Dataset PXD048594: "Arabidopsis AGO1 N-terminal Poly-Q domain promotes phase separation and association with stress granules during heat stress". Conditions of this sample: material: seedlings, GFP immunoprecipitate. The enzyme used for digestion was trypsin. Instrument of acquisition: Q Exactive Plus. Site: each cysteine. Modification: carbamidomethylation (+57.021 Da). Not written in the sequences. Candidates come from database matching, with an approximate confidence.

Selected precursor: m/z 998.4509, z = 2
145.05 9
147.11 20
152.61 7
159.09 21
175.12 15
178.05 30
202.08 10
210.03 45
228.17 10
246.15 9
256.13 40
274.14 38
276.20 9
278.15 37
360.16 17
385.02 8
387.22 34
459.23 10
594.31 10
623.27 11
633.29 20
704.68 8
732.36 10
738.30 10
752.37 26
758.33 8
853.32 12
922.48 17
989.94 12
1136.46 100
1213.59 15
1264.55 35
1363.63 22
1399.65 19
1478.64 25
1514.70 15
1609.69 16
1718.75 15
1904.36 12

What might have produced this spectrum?
  SSVLMDVKPWDDETDMK [99%]

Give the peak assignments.
147.11 -> y1; 159.09 -> immonium W; 228.17 -> internal VK; 246.15 -> a3; 256.13 -> b3-H2O; 274.14 -> b3; 278.15 -> y2; 360.16 -> internal LMD; 387.22 -> b4; 459.23 -> internal VLMD; 623.27 -> y5; 633.29 -> b6; 732.36 -> b7; 738.30 -> y6; 853.32 -> y7; 989.94 -> prec-NH3 2+; 1136.46 -> y9; 1264.55 -> y10; 1363.63 -> y11; 1478.64 -> y12; 1609.69 -> y13; 1718.75 -> b15

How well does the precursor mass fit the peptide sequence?
Theoretical m/z = 998.4555, thus error = -4.6 ppm.

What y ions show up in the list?
y1, y2, y5, y6, y7, y9, y10, y11, y12 and y13.

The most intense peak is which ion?
The annotation at m/z 1136.46 is y9, which stands for the last 9 residues (PWDDETDMK), charge 1+.

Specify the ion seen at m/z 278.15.
That's y2 at m/z 278.15, in other words the last 2 residues (MK), charge 1+.